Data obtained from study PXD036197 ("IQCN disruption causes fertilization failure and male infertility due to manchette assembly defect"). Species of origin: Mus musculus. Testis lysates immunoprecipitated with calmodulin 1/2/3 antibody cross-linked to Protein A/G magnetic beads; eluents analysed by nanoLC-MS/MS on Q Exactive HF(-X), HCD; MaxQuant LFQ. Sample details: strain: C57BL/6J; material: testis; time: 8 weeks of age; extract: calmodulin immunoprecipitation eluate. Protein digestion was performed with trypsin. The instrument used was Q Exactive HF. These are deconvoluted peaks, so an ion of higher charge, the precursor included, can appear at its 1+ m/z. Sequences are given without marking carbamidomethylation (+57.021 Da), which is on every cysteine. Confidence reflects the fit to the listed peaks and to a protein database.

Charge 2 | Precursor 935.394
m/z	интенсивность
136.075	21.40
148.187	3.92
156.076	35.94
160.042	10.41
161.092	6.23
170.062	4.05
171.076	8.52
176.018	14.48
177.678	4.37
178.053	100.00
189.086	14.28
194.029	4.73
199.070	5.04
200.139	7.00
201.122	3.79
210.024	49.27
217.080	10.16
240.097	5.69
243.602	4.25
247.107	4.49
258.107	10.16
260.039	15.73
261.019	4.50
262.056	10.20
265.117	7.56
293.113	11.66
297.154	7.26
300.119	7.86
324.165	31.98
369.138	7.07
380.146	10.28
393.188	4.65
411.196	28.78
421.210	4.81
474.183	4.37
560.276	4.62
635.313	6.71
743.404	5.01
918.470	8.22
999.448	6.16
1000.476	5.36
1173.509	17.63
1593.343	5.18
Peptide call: STSEYESSSEMQLSPAH
Probability correct: 0.90
Modified residues: none; Calculated monoisotopic mass: 1868.7734 Da; Bond coverage: 6 of 16; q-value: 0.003; Source protein: Acrosomal protein KIAA1210 (Kiaa1210, E9Q0C6); Protein positions: 517-533; Observed mass: 1868.773 Da; Peptide ends: one end was not made by the enzyme; Residues the ladder does not order: S1-T2, S3-E6, S9-L13, P15-A16
Fragment assignments: Y immonium = 136.075, y1 = 156.076, a2 = 161.092, b2-H2O = 171.076, b2 = 189.086, b3-H2O = 258.107, y3 = 324.165, y4-H2O = 393.188, y4 = 411.196, y6-NH3 = 635.313, y9 = 999.448, y11 = 1173.509